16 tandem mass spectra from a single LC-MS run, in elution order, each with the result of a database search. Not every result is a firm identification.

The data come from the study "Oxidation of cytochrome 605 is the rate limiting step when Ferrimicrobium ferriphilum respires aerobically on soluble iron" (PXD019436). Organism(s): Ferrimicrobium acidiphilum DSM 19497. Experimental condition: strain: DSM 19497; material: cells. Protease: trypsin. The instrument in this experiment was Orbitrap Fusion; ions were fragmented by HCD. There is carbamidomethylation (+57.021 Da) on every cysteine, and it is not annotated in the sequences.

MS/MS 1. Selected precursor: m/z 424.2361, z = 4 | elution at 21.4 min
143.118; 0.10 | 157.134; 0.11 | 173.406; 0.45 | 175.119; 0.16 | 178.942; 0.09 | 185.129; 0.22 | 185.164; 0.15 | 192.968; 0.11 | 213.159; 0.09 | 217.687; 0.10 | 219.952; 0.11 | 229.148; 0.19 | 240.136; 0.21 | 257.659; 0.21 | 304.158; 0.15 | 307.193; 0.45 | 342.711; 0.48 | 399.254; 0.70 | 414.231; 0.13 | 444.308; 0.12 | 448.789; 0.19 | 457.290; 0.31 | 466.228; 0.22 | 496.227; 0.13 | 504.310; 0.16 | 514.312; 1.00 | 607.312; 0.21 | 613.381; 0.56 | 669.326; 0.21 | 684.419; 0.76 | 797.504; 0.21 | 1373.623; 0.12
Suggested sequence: EKPQ(+0.98)QGQ(+0.98)VLAVGPGKR [tentative, 60%] / EKPQQ(+0.98)GQ(+0.98)VLAVGPGKR [speculative, 20%] / EKPQ(+0.98)Q(+0.98)GQVLAVGPGKR [speculative, 10%]
Observed mass: 1692.915 Da
Fragment matches for the first candidate: internal-LA-CO = 157.134 | y1 = 175.119 | internal-LA = 185.129 | internal-VL-CO = 185.164 | internal-VL = 213.159 | y4^2 = 229.148 | b2-H2O = 240.136 | y5^2 = 257.659 | y6^2 = 307.193 | y7^2 = 342.711 | y8^2 = 399.254 | y9^2 = 448.789 | y4 = 457.290 | b4-H2O = 466.228 | y5 = 514.312 | y6 = 613.381 | b6 = 669.326 | y7 = 684.419 | y8 = 797.504

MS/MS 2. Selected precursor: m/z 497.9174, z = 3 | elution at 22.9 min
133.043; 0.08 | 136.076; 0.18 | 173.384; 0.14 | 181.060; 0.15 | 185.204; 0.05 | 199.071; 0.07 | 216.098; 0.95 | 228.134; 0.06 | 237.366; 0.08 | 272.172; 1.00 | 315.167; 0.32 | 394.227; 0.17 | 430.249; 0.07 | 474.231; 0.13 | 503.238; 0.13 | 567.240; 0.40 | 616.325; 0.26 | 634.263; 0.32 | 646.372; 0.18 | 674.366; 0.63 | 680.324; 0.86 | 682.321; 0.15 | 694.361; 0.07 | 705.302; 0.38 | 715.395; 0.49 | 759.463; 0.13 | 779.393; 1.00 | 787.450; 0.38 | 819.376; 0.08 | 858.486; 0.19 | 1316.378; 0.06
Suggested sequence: LRPGSYLACSDPR [good, 90%]
Share of listed intensity explained: 40%
Observed mass: 1490.730 Da
Residues the ladder does not order: L1-Y6, S10-D11, P12-R13
Fragment matches: imm C(cam) = 133.043 | imm Y = 136.076 | y2 = 272.172 | b7^2 = 394.227 | y4 = 474.231 | y5 = 634.263 | a6 = 646.372 | b6 = 674.366 | y6 = 705.302 | b7 = 787.450 | b8 = 858.486

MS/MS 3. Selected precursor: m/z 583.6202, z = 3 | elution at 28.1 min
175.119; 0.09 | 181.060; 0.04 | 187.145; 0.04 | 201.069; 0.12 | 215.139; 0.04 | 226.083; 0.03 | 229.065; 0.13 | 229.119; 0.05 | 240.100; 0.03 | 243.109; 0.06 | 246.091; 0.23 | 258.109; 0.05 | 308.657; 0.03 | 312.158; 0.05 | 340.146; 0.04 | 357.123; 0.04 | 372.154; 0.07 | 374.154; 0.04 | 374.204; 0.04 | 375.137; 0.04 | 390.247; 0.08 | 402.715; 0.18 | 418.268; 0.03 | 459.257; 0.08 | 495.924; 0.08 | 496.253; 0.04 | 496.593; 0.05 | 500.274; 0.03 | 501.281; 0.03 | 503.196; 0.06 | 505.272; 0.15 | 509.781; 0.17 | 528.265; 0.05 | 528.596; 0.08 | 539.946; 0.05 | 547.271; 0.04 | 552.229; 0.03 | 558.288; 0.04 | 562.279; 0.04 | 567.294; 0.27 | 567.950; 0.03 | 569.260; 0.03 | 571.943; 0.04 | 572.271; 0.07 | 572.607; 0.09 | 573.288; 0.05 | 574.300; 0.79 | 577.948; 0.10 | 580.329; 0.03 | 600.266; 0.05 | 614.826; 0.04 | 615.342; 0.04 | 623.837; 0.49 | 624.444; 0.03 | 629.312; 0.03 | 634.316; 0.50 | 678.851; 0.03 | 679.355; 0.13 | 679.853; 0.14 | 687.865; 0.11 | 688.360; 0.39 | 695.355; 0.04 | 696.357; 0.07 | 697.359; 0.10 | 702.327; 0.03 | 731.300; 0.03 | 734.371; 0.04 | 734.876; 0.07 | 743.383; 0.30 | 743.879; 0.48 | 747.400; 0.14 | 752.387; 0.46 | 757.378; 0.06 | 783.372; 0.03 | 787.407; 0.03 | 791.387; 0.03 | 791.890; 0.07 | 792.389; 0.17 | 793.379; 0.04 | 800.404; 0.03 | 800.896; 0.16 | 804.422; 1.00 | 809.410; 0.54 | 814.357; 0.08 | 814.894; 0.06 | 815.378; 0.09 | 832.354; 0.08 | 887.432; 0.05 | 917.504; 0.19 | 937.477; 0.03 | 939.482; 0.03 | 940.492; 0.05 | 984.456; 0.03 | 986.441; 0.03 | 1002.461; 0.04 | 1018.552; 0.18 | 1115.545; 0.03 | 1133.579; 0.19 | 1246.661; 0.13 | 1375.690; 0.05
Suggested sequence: MNQQ(+0.98)LDTLGIEDSKR [fair, 70%] / MNQ(+0.98)QLDTLGIEDSKR [speculative, 30%]
Observed mass: 1747.839 Da
Fragment matches for the first candidate: y1 = 175.119 | internal-TL-CO = 187.145 | internal-TL = 215.139 | b2-NH3 = 229.065 | internal-LD = 229.119 | internal-NQ = 243.109 | b2 = 246.091 | internal-QQ(+0.98) = 258.109 | y5-H2O^2 = 308.657 | b3-NH3 = 357.123 | internal-NQQ(+0.98) = 372.154 | b3 = 374.154 | y6^2 = 374.204 | y3 = 390.247 | y7^2 = 402.715 | y8^2 = 459.257 | b4 = 503.196 | y4 = 505.272 | y9^2 = 509.781 | y14^3 = 539.946 | y10-H2O^2 = 558.288 | y10^2 = 567.294 | precursor-NH3^3 = 577.948 | y11-H2O^2 = 614.826 | y11^2 = 623.837 | y5 = 634.316 | y12-H2O^2 = 679.355 | y12-H2O^2 isotope = 679.853 | y12^2 = 688.360 | b6 = 731.300 | y13-H2O^2 = 743.383 | y13-NH3^2 = 743.879 | y6 = 747.400 | y13^2 = 752.387 | y14-H2O^2 = 800.404 | y14-NH3^2 = 800.896 | y7 = 804.422 | y14^2 = 809.410 | b7 = 832.354 | y8 = 917.504 | b9-H2O = 984.456 | b9 = 1002.461 | y9 = 1018.552 | b10 = 1115.545 | y10 = 1133.579 | y11 = 1246.661

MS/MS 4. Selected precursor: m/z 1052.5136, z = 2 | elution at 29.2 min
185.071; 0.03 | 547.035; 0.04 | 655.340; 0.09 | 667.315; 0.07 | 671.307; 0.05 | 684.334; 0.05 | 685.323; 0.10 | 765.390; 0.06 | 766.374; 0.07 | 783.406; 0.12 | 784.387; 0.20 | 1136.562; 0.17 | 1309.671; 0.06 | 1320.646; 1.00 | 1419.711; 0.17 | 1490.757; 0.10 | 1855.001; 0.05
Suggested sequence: GDQQALAVPSPPGTTQSSAYK with an M+1 precursor [fair, 65%] / GDQQ(+0.98)ALAVPSPPGTTQSSAYK [speculative, 15%] / GDQ(+0.98)QALAVPSPPGTTQSSAYK [speculative, 10%]
Observed mass: 2103.013 Da (M+1 peak)
Fragment matches for the first candidate: b7 = 684.334 | b8-H2O = 765.390 | b8-NH3 = 766.374 | b8 = 783.406 | y7 = 784.387 | y11 = 1136.562 | y13 = 1320.646 | y14 = 1419.711 | y15 = 1490.757

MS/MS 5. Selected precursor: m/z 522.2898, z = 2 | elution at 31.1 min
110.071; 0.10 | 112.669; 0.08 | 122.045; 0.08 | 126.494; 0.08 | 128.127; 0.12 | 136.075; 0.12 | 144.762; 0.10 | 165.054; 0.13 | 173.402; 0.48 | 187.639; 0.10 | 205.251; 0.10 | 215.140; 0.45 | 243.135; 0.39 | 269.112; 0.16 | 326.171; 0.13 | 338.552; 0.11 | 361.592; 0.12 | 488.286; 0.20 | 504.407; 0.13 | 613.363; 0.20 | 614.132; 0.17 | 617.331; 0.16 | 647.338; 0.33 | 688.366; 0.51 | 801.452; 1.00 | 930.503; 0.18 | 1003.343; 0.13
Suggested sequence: LEIAEQ(+0.98)LAR [good, 95%]
Share of listed intensity explained: 49%
Observed mass: 1042.565 Da
Residues the ladder does not order: Q6-R9
Fragment matches: a2 = 215.140 | b2 = 243.135 | y4 = 488.286 | y5 = 617.331 | y6 = 688.366 | y7 = 801.452 | y8 = 930.503

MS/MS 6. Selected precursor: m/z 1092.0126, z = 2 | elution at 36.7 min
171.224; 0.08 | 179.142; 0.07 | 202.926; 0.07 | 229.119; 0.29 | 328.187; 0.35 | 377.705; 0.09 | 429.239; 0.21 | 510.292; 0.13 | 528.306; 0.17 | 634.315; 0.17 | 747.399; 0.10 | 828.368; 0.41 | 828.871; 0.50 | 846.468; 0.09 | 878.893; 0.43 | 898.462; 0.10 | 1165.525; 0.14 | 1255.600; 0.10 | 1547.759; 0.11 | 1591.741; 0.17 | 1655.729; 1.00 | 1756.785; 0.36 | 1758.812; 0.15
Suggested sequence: VEVVTPDDYM(+15.99)GDVIGDLSSR [good, 90%]
Share of listed intensity explained: 85%
Observed mass: 2182.011 Da
Residues the ladder does not order: V1-E2, P6-M10, G11-D12, G15-R20
Fragment matches: b2 = 229.119 | b3 = 328.187 | internal-EVVT = 429.239 | b5-H2O = 510.292 | b5 = 528.306 | y6 = 634.315 | y7 = 747.399 | y15^2 = 828.368 | y15^2 isotope = 828.871 | y8 = 846.468 | y16^2 = 878.893 | b10 = 1165.525 | y15-CH4SO = 1591.741 | y15 = 1655.729 | y16 = 1756.785

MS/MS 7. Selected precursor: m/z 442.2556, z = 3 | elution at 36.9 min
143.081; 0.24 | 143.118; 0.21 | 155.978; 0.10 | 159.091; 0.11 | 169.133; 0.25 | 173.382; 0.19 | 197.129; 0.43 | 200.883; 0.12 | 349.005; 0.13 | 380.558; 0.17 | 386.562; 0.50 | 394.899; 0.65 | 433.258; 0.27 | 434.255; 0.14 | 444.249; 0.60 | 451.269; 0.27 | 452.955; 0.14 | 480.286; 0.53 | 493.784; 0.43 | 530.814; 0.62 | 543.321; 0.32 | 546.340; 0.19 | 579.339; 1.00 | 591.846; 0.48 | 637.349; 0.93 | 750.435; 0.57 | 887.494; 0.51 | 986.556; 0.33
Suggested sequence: AAPVVHIWYLR [firm, 99%]
Share of listed intensity explained: 63%
Observed mass: 1323.745 Da
Residues the ladder does not order: Y9-R11
Fragment matches: b2 = 143.081 | imm W = 159.091 | internal-PV-CO = 169.133 | internal-PV = 197.129 | y9^3 = 394.899 | y3-H2O = 433.258 | y6^2 = 444.249 | y3 = 451.269 | y7^2 = 493.784 | y8^2 = 543.321 | internal-PVVHI = 546.340 | y9^2 = 591.846 | y4 = 637.349 | y5 = 750.435 | y6 = 887.494 | y7 = 986.556

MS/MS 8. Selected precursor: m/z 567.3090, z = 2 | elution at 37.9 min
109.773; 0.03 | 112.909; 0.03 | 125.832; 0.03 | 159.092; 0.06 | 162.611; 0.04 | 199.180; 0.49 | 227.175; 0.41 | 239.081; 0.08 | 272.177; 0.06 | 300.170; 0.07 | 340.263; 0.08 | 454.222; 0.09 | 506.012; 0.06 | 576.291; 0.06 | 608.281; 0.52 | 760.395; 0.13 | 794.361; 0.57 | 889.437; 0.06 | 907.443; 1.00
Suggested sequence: LILWGTW(+31.99)GR [speculative, 35%]
Observed mass: 1132.603 Da
Fragment matches: imm W = 159.092 | a2 = 199.180 | b2 = 227.175 | internal-LW-CO = 272.177 | internal-LW = 300.170 | b3 = 340.263 | y7^2 = 454.222 | y5 = 608.281 | y6 = 794.361 | y7-H2O = 889.437 | y7 = 907.443

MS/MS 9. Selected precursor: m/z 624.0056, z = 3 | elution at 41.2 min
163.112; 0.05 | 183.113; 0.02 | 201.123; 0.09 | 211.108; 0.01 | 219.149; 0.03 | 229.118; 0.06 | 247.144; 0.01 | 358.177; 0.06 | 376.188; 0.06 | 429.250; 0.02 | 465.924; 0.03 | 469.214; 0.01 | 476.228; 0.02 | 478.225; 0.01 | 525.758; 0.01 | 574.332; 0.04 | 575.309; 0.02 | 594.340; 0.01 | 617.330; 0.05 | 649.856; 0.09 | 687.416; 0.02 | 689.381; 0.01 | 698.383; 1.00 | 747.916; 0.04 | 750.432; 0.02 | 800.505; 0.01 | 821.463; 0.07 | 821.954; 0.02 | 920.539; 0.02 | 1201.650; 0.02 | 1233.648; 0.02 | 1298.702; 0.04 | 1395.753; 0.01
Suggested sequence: HAM(+15.99)EQLQTLLLGALSAR with an M+2 precursor [tentative, 50%]
Observed mass: 1868.995 Da (M+2 peak)
Fragment matches: y4-NH3 = 429.250 | b8-H2O^2 = 469.214 | b8^2 = 478.225 | b9-H2O^2 = 525.758 | y6 = 574.332 | precursor-H2O^3 = 617.330 | y7 = 687.416 | y8 = 800.505 | y15-H2O^2 = 821.463 | y15-NH3^2 = 821.954

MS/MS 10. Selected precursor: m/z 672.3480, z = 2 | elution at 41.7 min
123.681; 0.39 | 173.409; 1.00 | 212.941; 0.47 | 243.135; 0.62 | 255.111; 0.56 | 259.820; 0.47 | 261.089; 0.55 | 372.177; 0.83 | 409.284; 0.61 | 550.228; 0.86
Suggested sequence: ELEIPVIVGGCAS [tentative, 55%]
Observed mass: 1342.681 Da
Fragment matches: b2 = 243.135 | b3 = 372.177 | internal-PVIV = 409.284 | y6 = 550.228

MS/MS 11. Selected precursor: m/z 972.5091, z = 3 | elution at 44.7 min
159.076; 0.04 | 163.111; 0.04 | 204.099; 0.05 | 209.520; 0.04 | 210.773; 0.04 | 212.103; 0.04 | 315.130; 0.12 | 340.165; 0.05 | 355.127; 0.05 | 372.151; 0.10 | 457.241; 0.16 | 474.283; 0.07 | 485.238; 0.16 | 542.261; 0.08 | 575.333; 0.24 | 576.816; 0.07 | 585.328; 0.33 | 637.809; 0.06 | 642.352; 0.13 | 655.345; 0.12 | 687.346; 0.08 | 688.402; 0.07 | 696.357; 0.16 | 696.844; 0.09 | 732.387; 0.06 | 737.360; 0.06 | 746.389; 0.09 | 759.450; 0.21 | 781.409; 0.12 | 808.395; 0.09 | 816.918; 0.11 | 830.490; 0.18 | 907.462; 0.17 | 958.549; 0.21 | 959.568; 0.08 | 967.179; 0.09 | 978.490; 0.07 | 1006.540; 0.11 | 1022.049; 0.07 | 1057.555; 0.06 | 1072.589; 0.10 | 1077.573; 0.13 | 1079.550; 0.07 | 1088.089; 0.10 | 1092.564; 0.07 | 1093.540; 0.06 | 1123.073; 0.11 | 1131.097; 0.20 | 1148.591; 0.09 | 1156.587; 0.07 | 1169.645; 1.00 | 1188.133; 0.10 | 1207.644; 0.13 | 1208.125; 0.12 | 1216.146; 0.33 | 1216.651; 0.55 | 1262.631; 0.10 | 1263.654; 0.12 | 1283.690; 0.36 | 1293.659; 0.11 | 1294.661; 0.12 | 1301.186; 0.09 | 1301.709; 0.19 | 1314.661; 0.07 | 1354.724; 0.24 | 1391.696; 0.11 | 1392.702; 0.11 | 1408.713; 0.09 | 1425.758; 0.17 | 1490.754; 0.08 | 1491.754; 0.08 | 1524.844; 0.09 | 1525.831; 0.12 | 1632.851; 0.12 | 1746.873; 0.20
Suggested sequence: N(+0.98)AQGIGISN(+0.98)GGHALVVAANPNQAAITLWR [fair, 70%] / NAQ(+0.98)GIGISN(+0.98)GGHALVVAANPNQAAITLWR [speculative, 25%]
Observed mass: 2914.505 Da
Fragment matches for the first candidate: a2 = 159.076 | internal-NP = 212.103 | b3 = 315.130 | b4-NH3 = 355.127 | b4 = 372.151 | a5 = 457.241 | y3 = 474.283 | b5 = 485.238 | b6 = 542.261 | y4 = 575.333 | y10-NH3^2 = 576.816 | y10^2 = 585.328 | b14-H2O^2 = 637.809 | y11^2 = 642.352 | b7 = 655.345 | b15-H2O^2 = 687.346 | y5 = 688.402 | b15^2 = 696.357 | b16-NH3^2 = 737.360 | y6 = 759.450 | b17^2 = 781.409 | b18-NH3^2 = 808.395 | b18^2 = 816.918 | y7 = 830.490 | y8 = 958.549 | y9 = 1072.589 | y22^2 = 1131.097 | y10 = 1169.645 | y24-NH3^2 = 1207.644 | y24^2 = 1216.146 | y24^2 isotope = 1216.651 | y11 = 1283.690 | y26^2 = 1301.186 | y12 = 1354.724 | b15 = 1391.696 | b15 isotope = 1392.702 | y13-NH3 = 1408.713 | y13 = 1425.758 | b16 = 1490.754 | b16 isotope = 1491.754 | y14 = 1524.844 | b18 = 1632.851 | b19 = 1746.873

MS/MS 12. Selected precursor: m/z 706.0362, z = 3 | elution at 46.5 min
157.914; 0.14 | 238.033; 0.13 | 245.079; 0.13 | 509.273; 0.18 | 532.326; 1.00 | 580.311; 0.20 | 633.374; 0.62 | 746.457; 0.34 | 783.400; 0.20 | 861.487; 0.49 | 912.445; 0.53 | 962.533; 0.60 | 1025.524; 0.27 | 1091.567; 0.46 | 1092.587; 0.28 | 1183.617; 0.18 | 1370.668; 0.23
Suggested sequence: QGVAGLAADQ(+0.98)LETDLTPLFR [tentative, 60%] / Q(+0.98)GVAGLAADQLETDLTPLFR [speculative, 25%]
Observed mass: 2115.087 Da
Fragment matches for the first candidate: internal-DQ(+0.98) = 245.079 | b6-NH3 = 509.273 | y4 = 532.326 | b7-NH3 = 580.311 | y5 = 633.374 | y6 = 746.457 | b9 = 783.400 | y7 = 861.487 | b10 = 912.445 | y8 = 962.533 | b11 = 1025.524 | y9 = 1091.567

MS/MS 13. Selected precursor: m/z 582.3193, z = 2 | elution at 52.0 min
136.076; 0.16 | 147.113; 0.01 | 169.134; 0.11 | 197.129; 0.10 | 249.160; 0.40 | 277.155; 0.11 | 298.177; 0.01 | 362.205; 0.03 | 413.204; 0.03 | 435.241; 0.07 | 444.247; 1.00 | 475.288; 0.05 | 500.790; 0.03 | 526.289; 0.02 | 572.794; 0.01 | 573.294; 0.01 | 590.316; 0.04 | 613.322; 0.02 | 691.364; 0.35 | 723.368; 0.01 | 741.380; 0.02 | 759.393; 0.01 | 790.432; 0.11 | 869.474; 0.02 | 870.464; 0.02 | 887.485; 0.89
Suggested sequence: YLPVTDLSQK [firm, 99%]
Share of listed intensity explained: 99%
Observed mass: 1162.624 Da
Residues the ladder does not order: S8-Q9
Fragment matches: imm Y = 136.076 | y1 = 147.113 | internal-PV-CO = 169.134 | internal-PV = 197.129 | a2 = 249.160 | b2 = 277.155 | internal-PVT = 298.177 | y3 = 362.205 | internal-PVTD = 413.204 | y8-H2O^2 = 435.241 | y8^2 = 444.247 | y4 = 475.288 | y9^2 = 500.790 | internal-PVTDL = 526.289 | y5-NH3 = 573.294 | y5 = 590.316 | internal-PVTDLS = 613.322 | y6 = 691.364 | y7 = 790.432 | y8-H2O = 869.474 | y8-NH3 = 870.464 | y8 = 887.485

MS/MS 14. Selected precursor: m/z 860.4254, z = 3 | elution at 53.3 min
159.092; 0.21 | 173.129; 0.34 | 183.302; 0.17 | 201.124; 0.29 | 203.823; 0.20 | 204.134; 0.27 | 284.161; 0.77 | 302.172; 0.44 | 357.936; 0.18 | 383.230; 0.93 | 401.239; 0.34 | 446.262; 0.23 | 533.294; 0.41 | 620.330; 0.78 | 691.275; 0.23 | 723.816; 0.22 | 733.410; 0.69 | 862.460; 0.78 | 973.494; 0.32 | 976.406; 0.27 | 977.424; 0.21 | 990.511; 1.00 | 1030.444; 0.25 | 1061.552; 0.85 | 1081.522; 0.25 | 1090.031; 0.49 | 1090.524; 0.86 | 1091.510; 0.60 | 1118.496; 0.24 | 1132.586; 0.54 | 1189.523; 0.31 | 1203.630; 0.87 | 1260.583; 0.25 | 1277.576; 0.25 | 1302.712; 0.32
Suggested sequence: SITVPNNYSDWVAAAQEISSELGK [firm, 99%]
Share of listed intensity explained: 85%
Observed mass: 2578.254 Da
Residues the ladder does not order: S1-I2, P5-D10, E21-L22, G23-K24
Fragment matches: imm W = 159.092 | a2 = 173.129 | b2 = 201.124 | y2 = 204.134 | b3-H2O = 284.161 | b3 = 302.172 | b4-H2O = 383.230 | b4 = 401.239 | y4 = 446.262 | y5 = 533.294 | y6 = 620.330 | internal-PNNYSD = 691.275 | y7 = 733.410 | y8 = 862.460 | y9-NH3 = 973.494 | y9 = 990.511 | y10 = 1061.552 | y20-NH3^2 = 1081.522 | y20^2 = 1090.031 | y20^2 isotope = 1090.524 | b10 = 1091.510 | y11 = 1132.586 | y12 = 1203.630 | b11 = 1277.576 | y13 = 1302.712

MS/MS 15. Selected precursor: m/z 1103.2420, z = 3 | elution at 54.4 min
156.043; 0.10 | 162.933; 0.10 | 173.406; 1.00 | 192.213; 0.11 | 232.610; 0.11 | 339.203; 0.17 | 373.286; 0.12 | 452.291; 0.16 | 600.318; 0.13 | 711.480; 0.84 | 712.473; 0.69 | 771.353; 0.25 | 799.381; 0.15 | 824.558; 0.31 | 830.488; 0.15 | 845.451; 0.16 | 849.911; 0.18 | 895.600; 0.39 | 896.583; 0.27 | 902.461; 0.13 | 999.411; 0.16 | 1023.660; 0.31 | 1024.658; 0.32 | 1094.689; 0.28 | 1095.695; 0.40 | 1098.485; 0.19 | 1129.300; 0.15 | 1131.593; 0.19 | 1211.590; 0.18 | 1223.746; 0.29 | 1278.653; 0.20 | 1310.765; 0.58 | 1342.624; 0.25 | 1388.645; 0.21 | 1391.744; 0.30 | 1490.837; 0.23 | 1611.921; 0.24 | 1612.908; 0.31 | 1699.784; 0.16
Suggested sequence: AM(+15.99)TTFSSQQVLMQAGVGMLSQ(+0.98)AQALPQLILK [tentative, 45%] / AMTTFSSQQVLM(+15.99)QAGVGMLSQAQ(+0.98)ALPQLILK [speculative, 20%] / AM(+15.99)TTFSSQQVLMQAGVGMLSQAQ(+0.98)ALPQLILK [speculative, 15%]
Observed mass: 3306.704 Da
Fragment matches for the first candidate: internal-LPQ = 339.203 | y3 = 373.286 | internal-LPQL = 452.291 | y6 = 711.480 | y7 = 824.558 | y8 = 895.600 | y9 = 1023.660 | y9 isotope = 1024.658 | y10 = 1094.689 | y11 = 1223.746 | y12 = 1310.765 | y15 = 1611.921

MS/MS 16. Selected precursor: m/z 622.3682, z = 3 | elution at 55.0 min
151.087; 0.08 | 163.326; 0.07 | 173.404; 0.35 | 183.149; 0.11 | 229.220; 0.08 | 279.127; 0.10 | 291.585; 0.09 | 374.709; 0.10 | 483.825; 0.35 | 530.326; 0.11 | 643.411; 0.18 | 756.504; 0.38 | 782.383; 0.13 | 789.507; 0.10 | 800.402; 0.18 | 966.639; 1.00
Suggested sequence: VVEAGSWAVPIILELIR [good, 90%]
Share of listed intensity explained: 68%
Observed mass: 1864.083 Da
Residues the ladder does not order: V1-A8, P10-I11, E14-R17
Fragment matches: y8^2 = 483.825 | y4 = 530.326 | y5 = 643.411 | y6 = 756.504 | b8-H2O = 782.383 | b8 = 800.402 | y8 = 966.639